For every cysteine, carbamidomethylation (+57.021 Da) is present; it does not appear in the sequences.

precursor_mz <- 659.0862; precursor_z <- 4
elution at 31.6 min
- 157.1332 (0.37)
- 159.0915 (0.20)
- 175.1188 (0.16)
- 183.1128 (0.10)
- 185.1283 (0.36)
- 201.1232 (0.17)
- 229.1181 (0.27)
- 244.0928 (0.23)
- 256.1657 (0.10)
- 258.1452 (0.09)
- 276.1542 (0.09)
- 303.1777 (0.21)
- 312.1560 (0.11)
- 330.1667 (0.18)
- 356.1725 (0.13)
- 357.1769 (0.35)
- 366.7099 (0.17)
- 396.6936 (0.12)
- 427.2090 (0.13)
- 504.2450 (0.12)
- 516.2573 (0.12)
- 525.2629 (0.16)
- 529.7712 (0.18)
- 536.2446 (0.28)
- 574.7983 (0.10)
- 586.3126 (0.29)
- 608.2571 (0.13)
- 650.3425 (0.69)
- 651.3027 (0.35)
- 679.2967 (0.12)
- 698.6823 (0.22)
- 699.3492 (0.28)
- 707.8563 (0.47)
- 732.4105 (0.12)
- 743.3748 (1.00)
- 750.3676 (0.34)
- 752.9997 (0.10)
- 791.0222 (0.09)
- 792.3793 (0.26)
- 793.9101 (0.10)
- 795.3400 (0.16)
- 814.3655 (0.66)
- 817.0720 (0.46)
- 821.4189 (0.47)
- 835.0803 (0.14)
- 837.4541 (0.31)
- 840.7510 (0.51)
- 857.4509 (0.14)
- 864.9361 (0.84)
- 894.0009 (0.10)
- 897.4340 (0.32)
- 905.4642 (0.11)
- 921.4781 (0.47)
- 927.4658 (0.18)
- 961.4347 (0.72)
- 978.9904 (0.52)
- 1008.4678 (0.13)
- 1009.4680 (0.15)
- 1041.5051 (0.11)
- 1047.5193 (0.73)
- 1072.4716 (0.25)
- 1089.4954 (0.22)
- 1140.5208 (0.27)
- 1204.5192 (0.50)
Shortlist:
* IAAFHHDLSGVADQLNPDRSSNLR (almost certain, 99%)
PTMs: none | Theoretical neutral mass: 2632.3106 Da | Mass error: +1.9 ppm | Intensity explained: 59% | Bonds covered: 16 of 23 | Source protein: Secretion system C-terminal sorting domain-containing protein (Fjoh_2150, A5FHZ4) | Precursor neutral mass: 2632.316 Da
What each peak is:
175.1188  y(1)
732.4105  y(6)
366.7099  y(6)++
529.7712  y(9)++
586.3126  y(10)++
650.3425  y(11)++
707.8563  y(12)++
743.3748  y(13)++
821.4189  y(15)++
864.9361  y(16)++
921.4781  y(17)++
978.9904  y(18)++
1047.5193  y(19)++
698.6823  y(19)+++
817.0720  y(22)+++
840.7510  y(23)+++
185.1283  b(2)
256.1657  b(3)
792.3793  b(7)
396.6936  b(7)++
905.4642  b(8)
525.2629  b(10)++
574.7983  b(11)++
927.4658  y(8)-NH3
1041.5051  y(9)-NH3
699.3492  y(12)-NH3++
516.2573  b(10)-H2O++
157.1332  a(2)
183.1128  LS-H2O internal
201.1232  LS internal
244.0928  DQ internal
258.1452  LSG internal
356.1725  AFH internal
427.2090  AAFH internal
Another precursor seems to contribute: IDQFYDM(ox)IEK (2+, m/z 659.31): b(2) 229.1181, y(2) 276.1542, b(3) 357.1769, b(4) 504.2450, y(5) 651.3027, y(6) 814.3655, y(7) 961.4347, y(8) 1089.4954, y(9) 1204.5192

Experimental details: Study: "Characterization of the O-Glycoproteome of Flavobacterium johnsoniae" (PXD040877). The analysed material came from Flavobacterium johnsoniae UW101. The sample: strain: UW101; extract: SDS-PAGE gel bands, trypsin digest. Digested with trypsin. MS used: Orbitrap Fusion Lumos.